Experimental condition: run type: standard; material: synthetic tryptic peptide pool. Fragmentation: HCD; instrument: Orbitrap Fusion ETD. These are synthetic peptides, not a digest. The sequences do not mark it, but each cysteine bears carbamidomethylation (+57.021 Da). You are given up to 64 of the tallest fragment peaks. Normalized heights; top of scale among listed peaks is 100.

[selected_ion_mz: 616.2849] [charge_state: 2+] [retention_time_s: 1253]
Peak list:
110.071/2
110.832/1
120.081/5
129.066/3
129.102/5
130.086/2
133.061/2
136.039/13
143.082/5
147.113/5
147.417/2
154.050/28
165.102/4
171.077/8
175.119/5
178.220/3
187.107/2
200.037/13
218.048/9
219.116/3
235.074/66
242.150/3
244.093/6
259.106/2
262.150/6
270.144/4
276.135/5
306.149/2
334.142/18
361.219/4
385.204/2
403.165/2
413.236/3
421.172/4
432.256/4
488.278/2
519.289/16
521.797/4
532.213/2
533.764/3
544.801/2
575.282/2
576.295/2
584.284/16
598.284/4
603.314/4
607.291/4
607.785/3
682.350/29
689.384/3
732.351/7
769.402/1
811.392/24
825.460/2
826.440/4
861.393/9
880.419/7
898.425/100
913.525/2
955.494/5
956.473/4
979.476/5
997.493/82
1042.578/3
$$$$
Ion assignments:
175.119 y1
262.150 y2
361.219 y3
432.256 y4
519.289 y5
682.350 y6
811.392 y7
898.425 y8
997.493 y9
235.074 b2
334.142 b3
421.172 b4
880.419 y8-H2O
979.476 y9-H2O
171.077 b2-CH4SO
270.144 b3-CH4SO
403.165 b4-H2O
306.149 a3
584.284 p-CH4SO++
187.107 int(VS)
Shortlist:
  SM[+15.9949]VSEYSAVSR - 99%
PTMs: oxidation on M2 | Precursor mass error: +0.2 ppm | Intensity explained: 67% | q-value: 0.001 | Order taken from the database: S1-M2